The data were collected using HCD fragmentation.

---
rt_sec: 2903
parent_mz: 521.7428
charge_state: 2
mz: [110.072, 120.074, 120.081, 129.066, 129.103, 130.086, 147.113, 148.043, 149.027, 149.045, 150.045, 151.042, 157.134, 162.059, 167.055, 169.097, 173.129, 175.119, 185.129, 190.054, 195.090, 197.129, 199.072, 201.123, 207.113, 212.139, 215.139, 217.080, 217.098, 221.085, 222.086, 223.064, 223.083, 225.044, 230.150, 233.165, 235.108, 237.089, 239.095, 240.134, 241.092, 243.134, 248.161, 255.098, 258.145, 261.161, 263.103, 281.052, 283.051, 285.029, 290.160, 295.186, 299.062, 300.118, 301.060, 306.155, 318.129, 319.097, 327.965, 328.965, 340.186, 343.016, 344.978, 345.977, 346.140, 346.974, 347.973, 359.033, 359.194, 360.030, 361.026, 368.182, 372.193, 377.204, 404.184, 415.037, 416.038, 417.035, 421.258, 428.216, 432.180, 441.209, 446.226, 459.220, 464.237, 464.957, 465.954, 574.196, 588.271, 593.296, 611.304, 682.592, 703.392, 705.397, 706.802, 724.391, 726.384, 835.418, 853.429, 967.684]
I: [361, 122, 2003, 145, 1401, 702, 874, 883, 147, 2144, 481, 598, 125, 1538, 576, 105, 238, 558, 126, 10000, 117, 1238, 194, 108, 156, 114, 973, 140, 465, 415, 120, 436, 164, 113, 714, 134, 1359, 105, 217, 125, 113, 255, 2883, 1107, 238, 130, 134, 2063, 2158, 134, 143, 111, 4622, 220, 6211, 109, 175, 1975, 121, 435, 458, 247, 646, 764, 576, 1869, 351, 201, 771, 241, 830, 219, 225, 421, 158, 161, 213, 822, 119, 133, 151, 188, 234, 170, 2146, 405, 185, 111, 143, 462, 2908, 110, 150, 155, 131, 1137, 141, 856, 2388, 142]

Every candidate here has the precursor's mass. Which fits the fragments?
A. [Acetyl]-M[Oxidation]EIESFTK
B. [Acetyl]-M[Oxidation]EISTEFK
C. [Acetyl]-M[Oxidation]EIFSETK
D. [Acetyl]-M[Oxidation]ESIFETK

Choose C, [Acetyl]-M[Oxidation]EIFSETK.

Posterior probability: 0.99
Annotated peaks:
Imm-F: 120.081
y(1)-H2O+: 129.103
y(1)-NH3+: 130.086
y(1)+: 147.113
a(1)+: 162.059
b(1)+: 190.054
internal SE-H2O: 199.072
internal FS-CO: 207.113
internal EI-CO: 215.139
internal SE: 217.080
internal FS-H2O: 217.098
y(2)-H2O+: 230.150
internal IF-CO: 233.165
internal FS: 235.108
internal EI: 243.134
y(2)+: 248.161
b(2)-CH4SO+: 255.098
internal IF: 261.161
internal SET-H2O: 300.118
y(5)++: 306.155
internal SET: 318.129
b(2)+: 319.097
y(3)-H2O+: 359.194
b(3)-CH4SO+: 368.182
y(3)+: 377.204
a(3)+: 404.184
b(3)+: 432.180
y(4)-H2O+: 446.226
y(4)+: 464.237
y(5)-H2O+: 593.296
y(5)+: 611.304
y(6)+: 724.391
y(7)-H2O+: 835.418
y(7)+: 853.429